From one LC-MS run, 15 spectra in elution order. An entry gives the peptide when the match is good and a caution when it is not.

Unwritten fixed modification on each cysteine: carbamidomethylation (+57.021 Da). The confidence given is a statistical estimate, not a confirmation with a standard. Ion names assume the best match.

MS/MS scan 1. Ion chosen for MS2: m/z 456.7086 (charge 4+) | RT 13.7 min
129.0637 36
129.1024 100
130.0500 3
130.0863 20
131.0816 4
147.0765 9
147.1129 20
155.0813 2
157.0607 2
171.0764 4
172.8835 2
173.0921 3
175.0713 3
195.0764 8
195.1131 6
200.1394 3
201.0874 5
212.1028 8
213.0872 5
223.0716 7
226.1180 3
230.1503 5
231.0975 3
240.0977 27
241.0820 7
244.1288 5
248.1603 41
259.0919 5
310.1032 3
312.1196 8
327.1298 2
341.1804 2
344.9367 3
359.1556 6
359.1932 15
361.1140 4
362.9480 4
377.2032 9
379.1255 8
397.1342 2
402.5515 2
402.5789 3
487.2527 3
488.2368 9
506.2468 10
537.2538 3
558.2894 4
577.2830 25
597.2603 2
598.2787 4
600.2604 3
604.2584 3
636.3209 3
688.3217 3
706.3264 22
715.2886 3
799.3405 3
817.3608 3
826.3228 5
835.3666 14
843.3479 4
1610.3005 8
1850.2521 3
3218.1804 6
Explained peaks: y1-H2O 129.10, y1-NH3 130.09, int(SS-CO) 147.08, y1 147.11, int(SS-H2O) 157.06, int(EA-CO) 173.09, int(SS) 175.07, int(AK) 200.14, int(EA) 201.09, int(ET-H2O) 213.09, y2-H2O 230.15, int(ET) 231.10, b2-H2O 240.10, b2-NH3 241.08, int(KD) 244.13, y2 248.16, int(EE) 259.09, b3-H2O 327.13, int(KDD) 359.16, y3-H2O 359.19, y3 377.20, int(KDDK) 487.25, y4-H2O 488.24, y4 506.25, y5 577.28, y10(2+) 597.26, y6-H2O 688.32, y6 706.33, y7-H2O 817.36, y7 835.37, b8-H2O 843.35
Best candidate: EQSSAKDDKEEAEETK, probability 0.99
Matched intensity: 70% | Cleavages seen: 8 of 15

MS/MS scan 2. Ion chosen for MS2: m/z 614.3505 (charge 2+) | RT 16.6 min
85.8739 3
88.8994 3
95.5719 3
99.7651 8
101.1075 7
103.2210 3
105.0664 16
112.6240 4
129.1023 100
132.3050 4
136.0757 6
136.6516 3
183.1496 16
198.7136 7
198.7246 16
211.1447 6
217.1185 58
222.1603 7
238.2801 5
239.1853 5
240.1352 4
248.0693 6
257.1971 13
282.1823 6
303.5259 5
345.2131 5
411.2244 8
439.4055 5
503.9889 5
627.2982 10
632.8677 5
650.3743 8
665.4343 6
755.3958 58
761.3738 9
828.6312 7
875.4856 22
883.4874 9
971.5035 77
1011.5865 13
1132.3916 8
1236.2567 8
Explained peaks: a1 101.11, y2 217.12, b2-H2O 239.19, b2 257.20, int(PLA) 282.18, y3 345.21, int(PLAE) 411.22, int(PLAESE) 627.30, y7 761.37, b8 883.49, y9 971.50, b9 1011.59
Best candidate: KKPLAESEKPT, probability 0.90
Matched intensity: 38% | Cleavages seen: 4 of 10

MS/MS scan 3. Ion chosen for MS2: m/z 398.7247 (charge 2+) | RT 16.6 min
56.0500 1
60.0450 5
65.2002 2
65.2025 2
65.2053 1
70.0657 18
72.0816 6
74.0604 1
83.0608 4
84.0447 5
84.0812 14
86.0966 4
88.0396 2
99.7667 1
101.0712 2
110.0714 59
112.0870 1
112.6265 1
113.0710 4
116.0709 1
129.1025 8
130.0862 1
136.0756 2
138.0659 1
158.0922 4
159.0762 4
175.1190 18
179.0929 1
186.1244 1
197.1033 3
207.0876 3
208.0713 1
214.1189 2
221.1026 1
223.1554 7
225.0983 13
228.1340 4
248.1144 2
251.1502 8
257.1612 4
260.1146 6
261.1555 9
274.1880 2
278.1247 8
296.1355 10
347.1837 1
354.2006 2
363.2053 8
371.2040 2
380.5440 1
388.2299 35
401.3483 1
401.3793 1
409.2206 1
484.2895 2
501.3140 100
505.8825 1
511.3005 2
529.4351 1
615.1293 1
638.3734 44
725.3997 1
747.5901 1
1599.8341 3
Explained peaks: immonium S 60.05, immonium V 72.08, immonium L/I 86.10, immonium H 110.07, immonium R-NH3 112.09, y1-NH3 158.09, b2 159.08, y1 175.12, int(NV-CO) 186.12, int(SH-CO) 197.10, int(SH-H2O) 207.09, int(NV) 214.12, int(HL-CO) 223.16, int(SH) 225.10, int(LN) 228.13, int(HL) 251.15, y2-NH3 257.16, y2 274.19, b3-H2O 278.12, b3 296.14, y6-H2O(2+) 354.20, y6(2+) 363.21, y3-NH3 371.20, y3 388.23, b4 409.22, y4-NH3 484.29, y4 501.31, y5 638.37, y6 725.40
Best candidate: ASHLNVR, probability 0.99
Matched intensity: 77% | Cleavages seen: 6 of 6

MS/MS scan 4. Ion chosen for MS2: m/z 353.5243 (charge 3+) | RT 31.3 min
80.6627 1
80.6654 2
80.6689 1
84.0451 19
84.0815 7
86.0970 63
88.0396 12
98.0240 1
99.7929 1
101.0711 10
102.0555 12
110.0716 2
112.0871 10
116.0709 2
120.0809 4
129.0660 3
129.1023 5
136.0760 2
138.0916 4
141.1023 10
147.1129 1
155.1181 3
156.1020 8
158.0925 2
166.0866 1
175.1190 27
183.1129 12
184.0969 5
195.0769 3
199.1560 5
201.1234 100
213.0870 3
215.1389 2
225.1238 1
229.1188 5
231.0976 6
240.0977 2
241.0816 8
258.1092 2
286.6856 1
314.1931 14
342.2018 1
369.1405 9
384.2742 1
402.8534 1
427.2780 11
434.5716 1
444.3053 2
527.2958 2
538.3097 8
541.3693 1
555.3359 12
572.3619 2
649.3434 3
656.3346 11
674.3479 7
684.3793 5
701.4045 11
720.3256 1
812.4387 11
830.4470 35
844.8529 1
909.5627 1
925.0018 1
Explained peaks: immonium E-H2O 84.05, immonium L/I 86.10, a1 88.04, immonium Q 101.07, immonium E 102.06, immonium R-NH3 112.09, y1-NH3 158.09, y1 175.12, a2 201.12, b2 229.12, int(EQ-H2O) 240.10, int(EQ) 258.11, y4(2+) 286.69, y2-NH3 314.19, y5-H2O(2+) 342.20, y3-NH3 427.28, y3 444.31, int(EQLR) 527.30, y4-NH3 555.34, y4 572.36, y5-NH3 684.38, y5 701.40, y6-H2O 812.44, y6 830.45
Best candidate: DLEEQLRR, probability 0.99
Matched intensity: 71% | Cleavages seen: 5 of 7

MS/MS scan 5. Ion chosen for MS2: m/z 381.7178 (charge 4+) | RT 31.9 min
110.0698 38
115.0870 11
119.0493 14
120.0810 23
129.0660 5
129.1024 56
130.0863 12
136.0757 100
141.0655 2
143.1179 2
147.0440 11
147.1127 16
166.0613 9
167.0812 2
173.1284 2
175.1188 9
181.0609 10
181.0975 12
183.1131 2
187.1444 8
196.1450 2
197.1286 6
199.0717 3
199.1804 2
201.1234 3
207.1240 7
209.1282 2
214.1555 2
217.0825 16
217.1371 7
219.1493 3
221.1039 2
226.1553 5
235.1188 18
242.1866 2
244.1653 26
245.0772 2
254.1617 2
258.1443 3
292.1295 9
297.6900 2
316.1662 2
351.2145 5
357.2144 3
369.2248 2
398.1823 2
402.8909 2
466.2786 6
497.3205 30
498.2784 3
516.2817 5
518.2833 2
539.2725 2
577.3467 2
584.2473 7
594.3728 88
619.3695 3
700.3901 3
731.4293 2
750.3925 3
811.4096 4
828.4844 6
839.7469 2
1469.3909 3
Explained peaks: immonium H 110.07, y1-H2O 129.10, y1-NH3 130.09, immonium Y 136.08, y1 147.11, int(PH-CO) 207.12, y2-H2O 226.16, int(PH) 235.12, int(LK) 242.19, y2 244.17, int(PR) 254.16, b2 292.13, y5(2+) 297.69, int(PPR) 351.21, int(YPH) 398.18, y4 497.32, b4-NH3 516.28, y5-NH3 577.35, y5 594.37, y6 731.43, y7 828.48
Best candidate: YQLKYPHPPRPK, probability 0.99
Matched intensity: 66% | Cleavages seen: 7 of 11

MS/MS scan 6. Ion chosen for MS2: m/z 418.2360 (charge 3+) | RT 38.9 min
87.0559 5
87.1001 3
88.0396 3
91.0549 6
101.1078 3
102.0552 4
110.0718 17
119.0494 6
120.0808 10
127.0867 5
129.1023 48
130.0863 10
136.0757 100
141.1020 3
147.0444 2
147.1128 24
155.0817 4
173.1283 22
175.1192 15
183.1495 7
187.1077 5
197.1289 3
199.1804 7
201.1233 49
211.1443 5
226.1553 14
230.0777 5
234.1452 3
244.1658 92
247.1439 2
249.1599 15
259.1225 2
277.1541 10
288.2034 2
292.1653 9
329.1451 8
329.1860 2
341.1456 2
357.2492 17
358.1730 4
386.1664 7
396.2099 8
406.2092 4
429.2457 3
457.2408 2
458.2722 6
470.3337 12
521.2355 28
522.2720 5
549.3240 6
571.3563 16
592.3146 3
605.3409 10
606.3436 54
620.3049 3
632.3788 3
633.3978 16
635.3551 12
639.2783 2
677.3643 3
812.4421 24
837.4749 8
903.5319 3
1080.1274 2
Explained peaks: immonium N 87.06, immonium D 88.04, immonium K 101.11, y1-H2O 129.10, y1-NH3 130.09, immonium Y 136.08, y1 147.11, y2-H2O 226.16, y2 244.17, b2 292.17, int(NDV) 329.15, y3 357.25, int(KND) 358.17, b3 406.21, int(KNDV) 457.24, y4 470.33, b4 521.24, b5 620.30, y5 633.40
Best candidate: YKNDVYLLPK, probability 0.99
Matched intensity: 51% | Cleavages seen: 8 of 9

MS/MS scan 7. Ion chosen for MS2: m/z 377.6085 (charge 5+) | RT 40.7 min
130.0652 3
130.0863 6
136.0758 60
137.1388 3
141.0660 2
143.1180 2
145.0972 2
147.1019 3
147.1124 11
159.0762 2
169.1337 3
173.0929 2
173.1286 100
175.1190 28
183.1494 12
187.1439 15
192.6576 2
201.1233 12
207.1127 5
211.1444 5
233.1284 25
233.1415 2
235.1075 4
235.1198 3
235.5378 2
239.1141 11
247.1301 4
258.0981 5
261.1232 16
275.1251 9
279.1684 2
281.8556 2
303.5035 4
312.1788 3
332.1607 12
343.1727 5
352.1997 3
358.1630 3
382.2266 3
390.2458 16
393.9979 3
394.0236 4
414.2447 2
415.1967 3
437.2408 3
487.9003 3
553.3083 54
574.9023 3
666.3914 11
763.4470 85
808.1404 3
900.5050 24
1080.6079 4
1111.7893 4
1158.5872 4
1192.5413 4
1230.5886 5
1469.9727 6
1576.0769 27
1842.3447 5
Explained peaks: immonium Y 136.08, int(AT-CO) 145.10, int(AT) 173.09, a2 173.13, y1 175.12, int(LP-CO) 183.15, b2 201.12, int(YA-CO) 207.11, int(LP) 211.14, int(PY-CO) 233.13, int(YA) 235.11, int(HP) 235.12, int(TH) 239.11, int(HH-CO) 247.13, int(PY) 261.12, int(HH) 275.13, int(PYA) 332.16, int(LTH) 352.20, y6(2+) 382.23, y3 390.25, y4 553.31, y5 666.39, y6 763.45, y7 900.51
Best candidate: SLPYATLTHHPLYSKR, probability 0.90
Matched intensity: 76% | Cleavages seen: 7 of 15

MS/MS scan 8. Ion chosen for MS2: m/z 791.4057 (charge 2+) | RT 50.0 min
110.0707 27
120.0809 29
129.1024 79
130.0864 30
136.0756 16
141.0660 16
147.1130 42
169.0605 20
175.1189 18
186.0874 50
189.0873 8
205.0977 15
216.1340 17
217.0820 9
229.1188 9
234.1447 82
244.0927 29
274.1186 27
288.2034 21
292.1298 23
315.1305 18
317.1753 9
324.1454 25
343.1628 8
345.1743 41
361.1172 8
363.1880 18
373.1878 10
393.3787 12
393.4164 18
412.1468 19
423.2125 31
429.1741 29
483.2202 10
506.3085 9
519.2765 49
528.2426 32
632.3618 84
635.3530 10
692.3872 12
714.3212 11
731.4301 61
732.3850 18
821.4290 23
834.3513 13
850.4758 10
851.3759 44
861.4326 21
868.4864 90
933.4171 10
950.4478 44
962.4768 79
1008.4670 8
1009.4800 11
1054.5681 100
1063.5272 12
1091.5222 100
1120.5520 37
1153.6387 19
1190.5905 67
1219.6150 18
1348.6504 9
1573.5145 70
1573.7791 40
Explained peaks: immonium H 110.07, y1-H2O 129.10, y1-NH3 130.09, y1 147.11, b2-NH3 169.06, b2 186.09, int(ES-CO) 189.09, y2-H2O 216.13, int(ES) 217.08, int(VE) 229.12, y2 234.14, int(NE) 244.09, b3 315.13, int(WH) 324.15, int(ENV) 343.16, y3-H2O 345.17, y3 363.19, b4-NH3 412.15, int(VWH) 423.21, b4 429.17, y5 519.28, b5 528.24, y6 632.36, b6 714.32, y7 731.43, b7-NH3 834.35, y8-H2O 850.48, b7 851.38, y8 868.49, b8-NH3 933.42, b8 950.45, y9 1054.57, b9 1063.53, b10 1120.55, y10 1153.64, b11 1219.62
Best candidate: ANENVWHVLGVESK, probability 0.99
Matched intensity: 63% | Cleavages seen: 12 of 13
Looks chimeric with: FGSVVETESEVELR/2 at m/z 790.89, with y1 175.12, b2 205.10, y2 288.20, b3 292.13, y6 732.39, y7 861.43, y8 962.48, y9 1091.52, y10 1190.59

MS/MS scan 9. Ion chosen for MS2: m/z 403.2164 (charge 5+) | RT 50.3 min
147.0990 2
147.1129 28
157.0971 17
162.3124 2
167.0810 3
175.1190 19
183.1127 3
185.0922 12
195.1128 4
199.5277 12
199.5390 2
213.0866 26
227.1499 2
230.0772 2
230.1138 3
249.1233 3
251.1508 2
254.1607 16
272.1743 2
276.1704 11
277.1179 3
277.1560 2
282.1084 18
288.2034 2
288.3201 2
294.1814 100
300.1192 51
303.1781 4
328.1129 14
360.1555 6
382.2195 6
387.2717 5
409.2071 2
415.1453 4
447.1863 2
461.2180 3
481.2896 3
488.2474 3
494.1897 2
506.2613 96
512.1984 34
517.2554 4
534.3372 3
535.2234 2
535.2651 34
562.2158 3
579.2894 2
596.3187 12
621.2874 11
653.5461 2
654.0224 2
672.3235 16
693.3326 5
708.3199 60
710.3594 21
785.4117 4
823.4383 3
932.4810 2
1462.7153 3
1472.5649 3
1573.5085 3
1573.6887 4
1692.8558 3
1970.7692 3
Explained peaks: y1 175.12, b2 254.16, y2 303.18, b3 382.22, b4 481.29, y4-H2O 517.26, y4 535.27, b5-NH3 579.29, b5 596.32, y5 672.32, b6-NH3 693.33, b6 710.36, y6 785.41, b7 823.44, y7 932.48, b14-NH3 1692.86
Best candidate: PRQVDNIKEFLHMTQR, probability 0.99
Matched intensity: 21% | Cleavages seen: 12 of 15

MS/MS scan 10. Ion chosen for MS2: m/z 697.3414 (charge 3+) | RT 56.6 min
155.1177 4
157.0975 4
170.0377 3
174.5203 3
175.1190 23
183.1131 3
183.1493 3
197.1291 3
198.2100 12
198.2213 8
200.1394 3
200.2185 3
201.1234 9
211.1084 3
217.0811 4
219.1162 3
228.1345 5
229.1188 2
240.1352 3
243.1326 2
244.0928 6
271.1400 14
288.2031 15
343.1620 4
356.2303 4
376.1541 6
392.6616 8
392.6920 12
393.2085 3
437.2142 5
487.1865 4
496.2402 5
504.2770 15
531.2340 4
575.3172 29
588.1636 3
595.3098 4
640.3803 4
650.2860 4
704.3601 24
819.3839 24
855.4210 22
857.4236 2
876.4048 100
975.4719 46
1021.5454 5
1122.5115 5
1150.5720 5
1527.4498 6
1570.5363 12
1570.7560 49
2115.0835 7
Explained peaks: b2 157.10, y1 175.12, int(NL-CO) 200.14, int(EV-CO) 201.12, int(EV-H2O) 211.11, int(SE) 217.08, int(NL) 228.13, int(EV) 229.12, int(LE) 243.13, int(QD) 244.09, b3 271.14, y2 288.20, int(VQD) 343.16, int(DLM(ox)) 376.15, b5-NH3 496.24, y4 504.28, y5 575.32, b6-NH3 595.31, y6 704.36, y7 819.38, b8 855.42, y8 876.40, y9 975.47, y10 1122.51
Best candidate: VGNLEVQDLM(ox)VGDEASELR, probability 0.99
Matched intensity: 67% | Cleavages seen: 12 of 18

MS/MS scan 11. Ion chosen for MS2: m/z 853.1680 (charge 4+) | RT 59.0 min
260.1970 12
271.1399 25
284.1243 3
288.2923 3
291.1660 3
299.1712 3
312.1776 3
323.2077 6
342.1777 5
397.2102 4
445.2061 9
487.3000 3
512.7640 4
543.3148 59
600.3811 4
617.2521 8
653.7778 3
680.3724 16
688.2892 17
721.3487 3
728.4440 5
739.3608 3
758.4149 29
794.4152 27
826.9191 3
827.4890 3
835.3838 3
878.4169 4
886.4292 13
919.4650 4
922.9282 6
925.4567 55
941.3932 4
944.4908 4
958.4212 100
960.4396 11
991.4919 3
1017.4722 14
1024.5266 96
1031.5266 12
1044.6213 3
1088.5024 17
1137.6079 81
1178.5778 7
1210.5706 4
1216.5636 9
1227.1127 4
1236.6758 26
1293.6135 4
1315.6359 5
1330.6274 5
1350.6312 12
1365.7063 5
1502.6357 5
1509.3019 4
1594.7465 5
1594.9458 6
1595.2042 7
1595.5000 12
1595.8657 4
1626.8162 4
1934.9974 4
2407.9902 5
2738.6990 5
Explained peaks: y2 260.20, b3 271.14, int(PGE) 284.12, int(AQV) 299.17, int(PPK) 323.21, b4 342.18, int(PGEI) 397.21, int(DSKN) 445.21, y9(2+) 512.76, y5 543.31, y6 680.37, y7 794.42, y8 925.46, b10-NH3 941.39, b10 958.42, y9 1024.53, y10 1137.61, y11 1236.68
Best candidate: GNVAGDSKNDPPKEAESFMAQVIVMNHPGEIK, probability 0.90
Matched intensity: 64% | Cleavages seen: 11 of 31

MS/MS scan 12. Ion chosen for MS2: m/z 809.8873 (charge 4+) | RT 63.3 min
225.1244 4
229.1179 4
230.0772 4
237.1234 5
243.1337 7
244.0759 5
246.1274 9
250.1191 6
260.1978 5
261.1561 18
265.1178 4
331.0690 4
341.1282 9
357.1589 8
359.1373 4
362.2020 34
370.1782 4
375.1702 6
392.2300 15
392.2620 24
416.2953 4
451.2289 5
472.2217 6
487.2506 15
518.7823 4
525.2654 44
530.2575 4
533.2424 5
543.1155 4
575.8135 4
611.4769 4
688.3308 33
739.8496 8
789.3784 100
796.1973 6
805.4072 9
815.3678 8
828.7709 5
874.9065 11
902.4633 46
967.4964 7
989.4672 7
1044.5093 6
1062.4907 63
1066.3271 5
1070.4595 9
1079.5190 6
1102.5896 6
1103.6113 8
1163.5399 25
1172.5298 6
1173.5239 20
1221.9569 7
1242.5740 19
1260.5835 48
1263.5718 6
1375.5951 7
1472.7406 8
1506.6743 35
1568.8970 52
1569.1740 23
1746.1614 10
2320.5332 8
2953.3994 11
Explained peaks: int(IE-H2O) 225.12, int(LD) 229.12, int(DN) 230.08, int(TY-CO) 237.12, int(IE) 243.13, y2 261.16, int(TY) 265.12, int(PTC-H2O) 341.13, int(TCI-H2O) 357.16, int(PTC) 359.14, y3 362.20, int(TCI) 375.17, int(PTCI) 472.22, y4 525.27, y5 688.33, y6 789.38, b7 805.41, b15(2+) 874.91, y7 902.46, y8 1062.49, b19-NH3(2+) 1079.52, y9 1163.54, y10-H2O 1242.57, y10 1260.58, y11 1375.60, b13 1506.67
Best candidate: KDFETAITHYDNAIELDPTCITYYTNK, probability 0.99
Matched intensity: 62% | Cleavages seen: 13 of 26

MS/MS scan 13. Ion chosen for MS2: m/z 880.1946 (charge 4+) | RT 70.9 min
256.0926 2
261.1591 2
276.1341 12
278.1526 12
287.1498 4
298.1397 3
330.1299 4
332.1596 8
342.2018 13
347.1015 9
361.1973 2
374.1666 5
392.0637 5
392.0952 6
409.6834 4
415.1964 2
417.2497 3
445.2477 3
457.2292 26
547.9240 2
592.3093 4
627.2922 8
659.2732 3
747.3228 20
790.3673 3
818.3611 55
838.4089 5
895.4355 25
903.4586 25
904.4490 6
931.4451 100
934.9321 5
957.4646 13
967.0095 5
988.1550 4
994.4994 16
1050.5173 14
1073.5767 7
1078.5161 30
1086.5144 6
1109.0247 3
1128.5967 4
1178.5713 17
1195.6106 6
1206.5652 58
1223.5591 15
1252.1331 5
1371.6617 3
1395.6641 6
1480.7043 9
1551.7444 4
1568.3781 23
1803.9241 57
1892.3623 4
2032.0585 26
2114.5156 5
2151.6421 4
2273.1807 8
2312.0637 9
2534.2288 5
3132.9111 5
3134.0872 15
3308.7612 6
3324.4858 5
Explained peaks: b3 342.20, b4 457.23, y26(3+) 988.16, y19(2+) 1073.58, y20-H2O(2+) 1128.60, y22(2+) 1252.13, y16 1803.92
Best candidate: DLIDVGECLNDQLTKPSVGAERLDEEFTVVR, probability 0.60

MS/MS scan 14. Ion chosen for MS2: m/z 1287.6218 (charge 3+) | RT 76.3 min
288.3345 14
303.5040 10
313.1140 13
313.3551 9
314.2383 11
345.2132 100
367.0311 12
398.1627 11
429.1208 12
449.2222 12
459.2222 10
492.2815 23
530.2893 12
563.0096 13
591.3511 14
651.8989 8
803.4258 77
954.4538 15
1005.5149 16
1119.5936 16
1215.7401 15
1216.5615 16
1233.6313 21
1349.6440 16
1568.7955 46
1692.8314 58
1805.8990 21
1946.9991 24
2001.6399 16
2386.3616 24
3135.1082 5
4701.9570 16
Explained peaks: b4-H2O 313.11, y3 345.21, int(PDVF) 459.22, y4 492.28, y5 591.35, y7 803.43, y9 1005.51, y11 1233.63, y15 1692.83, y16 1805.90
Best candidate: GGESVSQAEWFTETQYLAAIDDTKDITTPDVFPTK, probability 0.60

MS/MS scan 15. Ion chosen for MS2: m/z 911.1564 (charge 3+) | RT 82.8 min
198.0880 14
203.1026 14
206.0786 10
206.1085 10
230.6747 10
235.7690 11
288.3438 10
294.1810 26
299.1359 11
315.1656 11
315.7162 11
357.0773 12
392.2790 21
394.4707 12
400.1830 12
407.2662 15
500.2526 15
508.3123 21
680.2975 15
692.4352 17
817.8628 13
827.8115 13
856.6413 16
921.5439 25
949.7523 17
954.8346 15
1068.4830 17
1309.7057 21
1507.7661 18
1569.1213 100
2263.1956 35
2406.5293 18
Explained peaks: b2 203.10, y2 294.18, b3-H2O 299.14, int(NTV) 315.17, b4-H2O 400.18, y3 407.27, y4 508.31, y6 692.44, y8 921.54, y12 1309.71
Best candidate: TTNTVLLPSHSGDVASMVTQALTIFK, probability 0.90
Matched intensity: 30% | Cleavages seen: 7 of 25

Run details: Organism(s): Schistosoma mansoni. Experimental condition: material: esophageal fragment; time: adult, 45 days after mouse infection. Protease for the digest: trypsin.